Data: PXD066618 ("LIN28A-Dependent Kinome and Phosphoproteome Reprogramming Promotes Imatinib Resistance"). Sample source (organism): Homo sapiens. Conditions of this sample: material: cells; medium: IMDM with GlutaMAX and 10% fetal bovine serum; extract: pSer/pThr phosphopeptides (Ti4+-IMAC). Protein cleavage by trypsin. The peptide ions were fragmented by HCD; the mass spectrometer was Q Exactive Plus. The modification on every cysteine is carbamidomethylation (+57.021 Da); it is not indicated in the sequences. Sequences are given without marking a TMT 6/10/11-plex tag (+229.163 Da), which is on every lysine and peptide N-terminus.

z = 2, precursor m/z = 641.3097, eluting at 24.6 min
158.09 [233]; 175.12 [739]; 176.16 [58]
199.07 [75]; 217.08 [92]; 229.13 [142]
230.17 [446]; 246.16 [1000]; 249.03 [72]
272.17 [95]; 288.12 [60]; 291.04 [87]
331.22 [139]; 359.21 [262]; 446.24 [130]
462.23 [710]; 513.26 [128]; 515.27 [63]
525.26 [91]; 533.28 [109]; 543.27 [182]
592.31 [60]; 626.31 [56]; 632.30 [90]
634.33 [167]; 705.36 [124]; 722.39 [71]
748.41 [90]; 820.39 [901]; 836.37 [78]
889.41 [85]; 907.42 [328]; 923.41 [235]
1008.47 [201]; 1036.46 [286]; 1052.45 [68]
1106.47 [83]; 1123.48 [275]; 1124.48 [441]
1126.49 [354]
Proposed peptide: ESSTADSEAR, 0.99
Error: +0.1 ppm | Matched intensity: 75% | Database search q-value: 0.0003 | Taxon: Homo sapiens | Precursor neutral mass: 1280.605 Da | Order taken from the database: none
Labelled peaks: y1 (175.12) | y2 (246.16) | y4 (462.23) | y8 (836.37) | y9 (923.41) | b1 (359.21) | b2 (446.24) | b3 (533.28) | b4 (634.33) | b5 (705.36) | b6 (820.39) | b7 (907.42) | b8 (1036.46) | y1-NH3 (158.09) | y2-NH3 (229.13) | b3-H2O (515.27) | b7-H2O (889.41) | a1 (331.22) | a8 (1008.47) | parent-H2O^2+ (632.30) | internal SE-H2O (199.07) | internal SE (217.08) | internal TAD (288.12) | cleaved tag (230.17)